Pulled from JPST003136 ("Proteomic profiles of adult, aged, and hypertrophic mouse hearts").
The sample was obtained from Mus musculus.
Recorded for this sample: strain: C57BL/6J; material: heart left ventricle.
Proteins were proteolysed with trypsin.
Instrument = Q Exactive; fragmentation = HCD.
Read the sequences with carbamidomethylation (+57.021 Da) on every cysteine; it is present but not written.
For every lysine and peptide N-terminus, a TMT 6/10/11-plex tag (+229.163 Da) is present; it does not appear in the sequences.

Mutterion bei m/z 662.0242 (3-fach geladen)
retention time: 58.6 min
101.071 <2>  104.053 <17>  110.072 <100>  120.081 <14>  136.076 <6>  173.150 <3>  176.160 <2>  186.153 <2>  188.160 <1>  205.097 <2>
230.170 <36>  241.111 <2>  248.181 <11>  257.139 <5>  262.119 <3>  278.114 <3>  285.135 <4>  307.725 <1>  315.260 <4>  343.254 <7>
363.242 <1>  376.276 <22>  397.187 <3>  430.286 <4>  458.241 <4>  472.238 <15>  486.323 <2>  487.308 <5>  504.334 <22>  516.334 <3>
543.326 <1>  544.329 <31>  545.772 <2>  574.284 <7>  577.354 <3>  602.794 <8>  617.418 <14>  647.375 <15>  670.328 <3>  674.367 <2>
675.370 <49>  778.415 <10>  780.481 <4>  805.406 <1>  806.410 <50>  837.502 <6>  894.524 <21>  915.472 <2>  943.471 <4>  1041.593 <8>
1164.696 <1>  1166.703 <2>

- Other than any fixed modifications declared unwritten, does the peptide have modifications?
  None to report.

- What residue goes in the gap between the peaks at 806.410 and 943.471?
  Gap 137.061: histidine (H), residue mass 137.059.

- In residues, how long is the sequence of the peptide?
  Residue count: 13.

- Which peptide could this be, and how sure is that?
  LSNMMHFGGYIQK
How sure: 99%

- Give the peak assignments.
  imm(Q) at 101.071, imm(M) at 104.053, imm(H) at 110.072, imm(F) at 120.081, imm(Y) at 136.076, internal FG at 205.097, intact tag at 230.170, internal HF-CO at 257.139, internal FGG at 262.119, internal GGY at 278.114, internal HF at 285.135, a1 at 315.260, b1 at 343.254, y1 at 376.276, b2 at 430.286, b6^2+ at 472.238, y2-H2O at 486.323, y2-NH3 at 487.308, y2 at 504.334, a3 at 516.334, b3 at 544.329, b7^2+ at 545.772, b8^2+ at 574.284, b9^2+ at 602.794, y3 at 617.418, a4 at 647.375, b4 at 675.370, a5 at 778.415, y4 at 780.481, b5 at 806.410, y5 at 837.502, y6 at 894.524, a6 at 915.472, b6 at 943.471, y7 at 1041.593

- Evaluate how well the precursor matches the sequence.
  The theoretical m/z is 662.0231, which gives an error of +1.6 ppm.